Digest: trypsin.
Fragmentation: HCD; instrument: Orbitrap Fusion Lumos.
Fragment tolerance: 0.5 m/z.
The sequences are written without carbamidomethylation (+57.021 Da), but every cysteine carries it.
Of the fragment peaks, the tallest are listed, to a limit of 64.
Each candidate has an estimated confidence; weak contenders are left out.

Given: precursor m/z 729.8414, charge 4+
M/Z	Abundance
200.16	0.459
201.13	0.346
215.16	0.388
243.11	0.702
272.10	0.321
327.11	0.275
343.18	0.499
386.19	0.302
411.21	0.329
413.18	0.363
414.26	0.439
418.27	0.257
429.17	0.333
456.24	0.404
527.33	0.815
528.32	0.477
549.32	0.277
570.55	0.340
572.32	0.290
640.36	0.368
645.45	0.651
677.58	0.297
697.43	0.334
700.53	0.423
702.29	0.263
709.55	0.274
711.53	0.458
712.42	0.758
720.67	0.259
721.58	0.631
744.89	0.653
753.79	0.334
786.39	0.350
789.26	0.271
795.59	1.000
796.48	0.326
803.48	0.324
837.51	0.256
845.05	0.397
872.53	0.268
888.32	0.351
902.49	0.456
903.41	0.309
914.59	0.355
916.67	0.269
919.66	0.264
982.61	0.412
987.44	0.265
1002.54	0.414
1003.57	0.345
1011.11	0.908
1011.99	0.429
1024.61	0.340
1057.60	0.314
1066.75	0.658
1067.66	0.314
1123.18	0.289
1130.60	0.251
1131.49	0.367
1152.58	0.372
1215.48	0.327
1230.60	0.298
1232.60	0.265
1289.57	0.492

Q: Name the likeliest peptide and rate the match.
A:
1) AAAEALIQQGCDVTAQHQDSTATMEAAK (99%)

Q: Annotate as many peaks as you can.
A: 200.16 y2-H2O, 343.18 b4, 414.26 b5, 418.27 y4, 527.33 b6, 549.32 y5, 640.36 b7, 645.45 y12 2+, 709.55 y13 2+, 744.89 y14 2+, 795.59 y15 2+, 845.05 y16 2+, 902.49 y17 2+, 982.61 y18 2+, 1011.11 y19 2+, 1024.61 y10, 1152.58 y11, 1289.57 y12